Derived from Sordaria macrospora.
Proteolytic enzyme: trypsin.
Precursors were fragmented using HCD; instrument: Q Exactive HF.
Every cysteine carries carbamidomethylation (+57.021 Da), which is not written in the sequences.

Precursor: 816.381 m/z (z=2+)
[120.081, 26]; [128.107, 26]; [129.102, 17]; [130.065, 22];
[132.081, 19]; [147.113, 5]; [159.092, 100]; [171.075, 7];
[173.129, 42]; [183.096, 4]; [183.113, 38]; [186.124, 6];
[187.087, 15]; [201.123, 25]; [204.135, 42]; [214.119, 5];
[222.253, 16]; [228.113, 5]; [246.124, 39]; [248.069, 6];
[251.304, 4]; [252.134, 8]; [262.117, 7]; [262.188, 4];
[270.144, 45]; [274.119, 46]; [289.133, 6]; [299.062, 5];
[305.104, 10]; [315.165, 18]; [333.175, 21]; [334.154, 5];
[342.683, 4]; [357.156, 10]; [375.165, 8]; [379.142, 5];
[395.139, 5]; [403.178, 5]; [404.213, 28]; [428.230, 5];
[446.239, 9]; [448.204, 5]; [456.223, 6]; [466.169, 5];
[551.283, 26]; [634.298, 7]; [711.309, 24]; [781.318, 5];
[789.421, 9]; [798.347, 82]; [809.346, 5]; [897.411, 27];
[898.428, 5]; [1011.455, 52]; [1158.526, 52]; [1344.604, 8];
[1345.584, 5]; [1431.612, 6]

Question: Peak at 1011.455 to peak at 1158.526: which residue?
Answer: Observed 147.071, residue mass 147.068, matched to phenylalanine (F).

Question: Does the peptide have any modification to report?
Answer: No, there is none to report.

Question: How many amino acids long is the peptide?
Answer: 14 residues.

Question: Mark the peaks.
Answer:
mz,ion
147.113,y1
204.135,y2
333.175,y3
404.213,y4
551.283,y5
711.309,y6
798.347,y7
897.411,y8
1011.455,y9
1158.526,y10
1344.604,y11
201.123,b2
129.102,y1-H2O
186.124,y2-H2O
315.165,y3-H2O
781.318,y7-NH3
183.113,b2-H2O
270.144,b3-H2O
456.223,b4-H2O
173.129,a2
214.119,NV internal
246.124,SW-CO internal
248.069,SC internal
262.117,FN internal
274.119,SW internal
334.154,WF internal
357.156,TSW-H2O internal
375.165,TSW internal
379.142,CFA internal
395.139,SCF internal
120.081,imm F
159.092,imm W

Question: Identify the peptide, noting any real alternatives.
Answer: VTSWFNVSCFAEGK
Confidence in the match: secure

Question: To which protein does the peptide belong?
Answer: Single-stranded DNA-binding protein (SMACR_02284, A0A8S8ZKF1), residues 68 to 81.